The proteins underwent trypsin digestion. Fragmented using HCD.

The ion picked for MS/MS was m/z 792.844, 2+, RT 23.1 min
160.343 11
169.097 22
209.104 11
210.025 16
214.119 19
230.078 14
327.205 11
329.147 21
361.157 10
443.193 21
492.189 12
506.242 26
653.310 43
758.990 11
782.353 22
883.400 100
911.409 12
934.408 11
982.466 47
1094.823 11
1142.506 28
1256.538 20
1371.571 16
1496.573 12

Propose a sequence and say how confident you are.
VNDNC(+57.02)VTEFNNMK - 0.99

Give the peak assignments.
214.12  b(2)
230.08  int ND
329.15  b(3)
361.16  int C(+57.02)VT
443.19  b(4)
506.24  y(4)
653.31  y(5)
782.35  y(6)
883.40  y(7)
982.47  y(8)
1142.51  y(9)
1256.54  y(10)
1371.57  y(11)

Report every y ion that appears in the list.
y4, y5, y6, y7, y8, y9, y10 and y11.